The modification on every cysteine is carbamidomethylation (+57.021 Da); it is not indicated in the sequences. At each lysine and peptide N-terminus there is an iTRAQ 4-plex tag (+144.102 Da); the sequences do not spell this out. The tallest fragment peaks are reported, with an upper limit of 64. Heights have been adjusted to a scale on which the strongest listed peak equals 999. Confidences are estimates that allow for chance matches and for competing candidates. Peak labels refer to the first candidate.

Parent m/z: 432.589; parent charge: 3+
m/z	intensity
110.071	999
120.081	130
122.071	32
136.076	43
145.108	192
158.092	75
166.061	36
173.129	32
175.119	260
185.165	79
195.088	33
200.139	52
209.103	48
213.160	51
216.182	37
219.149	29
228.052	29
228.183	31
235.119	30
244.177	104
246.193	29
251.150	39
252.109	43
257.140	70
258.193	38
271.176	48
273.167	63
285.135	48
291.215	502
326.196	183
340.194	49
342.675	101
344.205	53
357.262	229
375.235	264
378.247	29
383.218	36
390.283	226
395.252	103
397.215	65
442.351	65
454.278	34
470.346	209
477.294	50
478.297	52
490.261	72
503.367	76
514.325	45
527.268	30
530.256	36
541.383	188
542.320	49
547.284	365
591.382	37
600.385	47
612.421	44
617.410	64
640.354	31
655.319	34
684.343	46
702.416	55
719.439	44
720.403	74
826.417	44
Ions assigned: 175.119 y1; 375.235 y3; 490.261 y4; 547.284 y5; 684.343 y6; 342.675 y6^2; 826.417 y8; 244.177 b1; 357.262 b2; 470.346 b3; 541.383 b4; 612.421 b5; 158.092 y1-NH3; 271.176 y2-NH3; 530.256 y5-NH3; 216.182 a1; 442.351 a3; 195.088 internal HG; 209.103 internal AH; 110.071 imm. H; 145.108 cleaved tag
Likeliest peptide: VLIAAHGN[Deamidated]SLR (prob. 99%)
Formula: C54[13C]3H98N17[15N]O16
Explained intensity: 55%
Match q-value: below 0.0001
Precursor neutral mass: 1294.745 Da
Residues whose order the peaks leave open: S9-L10

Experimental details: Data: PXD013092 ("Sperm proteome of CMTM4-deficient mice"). Biological source: Mus musculus. Experimental condition: material: sperm; itraq mix: Cmtm4 knockout and wild type. Proteolytic enzyme: trypsin. Which instrument? Q Exactive.